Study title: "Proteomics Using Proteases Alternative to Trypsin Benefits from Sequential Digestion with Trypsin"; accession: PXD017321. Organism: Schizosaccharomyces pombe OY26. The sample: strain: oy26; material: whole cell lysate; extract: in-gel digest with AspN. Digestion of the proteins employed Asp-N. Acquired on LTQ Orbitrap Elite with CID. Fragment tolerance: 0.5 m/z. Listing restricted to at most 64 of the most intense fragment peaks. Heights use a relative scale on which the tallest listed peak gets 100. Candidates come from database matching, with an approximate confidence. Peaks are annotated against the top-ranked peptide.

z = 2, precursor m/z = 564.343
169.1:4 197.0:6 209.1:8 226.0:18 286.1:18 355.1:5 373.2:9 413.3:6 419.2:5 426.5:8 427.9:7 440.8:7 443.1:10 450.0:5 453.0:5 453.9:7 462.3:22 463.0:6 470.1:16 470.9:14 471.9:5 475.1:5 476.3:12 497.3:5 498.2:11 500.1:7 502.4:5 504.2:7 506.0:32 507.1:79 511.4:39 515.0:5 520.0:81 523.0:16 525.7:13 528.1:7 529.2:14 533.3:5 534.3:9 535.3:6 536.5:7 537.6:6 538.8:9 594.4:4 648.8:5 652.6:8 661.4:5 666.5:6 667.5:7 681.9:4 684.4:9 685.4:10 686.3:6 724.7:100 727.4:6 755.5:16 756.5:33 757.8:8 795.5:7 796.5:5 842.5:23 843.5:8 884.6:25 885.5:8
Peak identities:
286.1,y3 +PVA
373.2,y4 +S
685.4,y7 +KIA
756.5,y8 +A
884.6,y9 +K
507.1,y10^2 +K
684.4,b6
755.5,b7 +A
842.5,b8 +S
520.0,b10^2 +PV
226.0,b2-H2O
666.5,b6-H2O
727.4,a7
443.1,b4 or y9^2
843.5,b8 isotope
885.5,y9 isotope
Peptide matches:
1) DKKAKIASPVA [0.99]
Monoisotopic mass: 1126.6710 Da; Cleavages seen: 8 of 10; Source protein: Valine--tRNA ligase (vas2, O75005); Protein's organism: Schizosaccharomyces pombe; Cleavage: one end was not made by the enzyme; Stretches of unproven order: K5-I6, P9-V10